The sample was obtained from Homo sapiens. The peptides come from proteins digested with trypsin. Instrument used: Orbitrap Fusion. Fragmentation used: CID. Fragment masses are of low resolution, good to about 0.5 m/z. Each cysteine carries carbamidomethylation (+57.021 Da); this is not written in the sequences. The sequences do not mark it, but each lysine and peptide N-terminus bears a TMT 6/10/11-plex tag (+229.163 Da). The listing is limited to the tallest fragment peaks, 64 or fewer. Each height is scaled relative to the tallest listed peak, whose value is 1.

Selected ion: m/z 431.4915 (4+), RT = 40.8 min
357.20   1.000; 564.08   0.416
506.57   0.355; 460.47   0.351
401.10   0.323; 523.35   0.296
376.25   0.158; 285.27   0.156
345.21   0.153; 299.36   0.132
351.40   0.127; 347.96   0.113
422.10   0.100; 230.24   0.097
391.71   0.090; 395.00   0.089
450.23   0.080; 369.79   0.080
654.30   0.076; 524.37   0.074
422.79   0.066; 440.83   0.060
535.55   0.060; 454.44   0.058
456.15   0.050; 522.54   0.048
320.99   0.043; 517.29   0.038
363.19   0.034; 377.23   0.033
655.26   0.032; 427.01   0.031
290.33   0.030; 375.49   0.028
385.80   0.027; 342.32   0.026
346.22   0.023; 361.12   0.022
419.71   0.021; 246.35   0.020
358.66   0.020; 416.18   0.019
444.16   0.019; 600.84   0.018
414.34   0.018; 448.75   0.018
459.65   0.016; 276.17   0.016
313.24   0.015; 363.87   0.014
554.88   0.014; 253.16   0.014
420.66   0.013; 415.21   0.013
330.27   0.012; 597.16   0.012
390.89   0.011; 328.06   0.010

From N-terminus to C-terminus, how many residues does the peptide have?
Its length is 8 residues.

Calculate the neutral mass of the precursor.
From (m/z − 1.00728) × 4 we get 1721.937 Da.

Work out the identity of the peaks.
376.25 y1
523.35 y2
654.30 y3
506.57 y4^2
564.08 y5^2
422.10 y6^3
460.47 y7^3
345.21 b1
299.36 b3^2
401.10 b6^3
450.23 b7^3
377.23 y1+i
524.37 y2+i
655.26 y3+i

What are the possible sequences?
DDHDKMFK [99%]

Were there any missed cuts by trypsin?
Count: 1. Location: after K5.

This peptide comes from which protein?
Proteasome subunit beta type-2 (PSMB2, P49721), residues 30 to 37.

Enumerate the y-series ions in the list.
y1, y2, y3, y4, y5, y6 and y7.

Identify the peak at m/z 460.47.
The signal at m/z 460.47 corresponds to y7^3, namely the last 7 residues (DHDKMFK), charge 3+.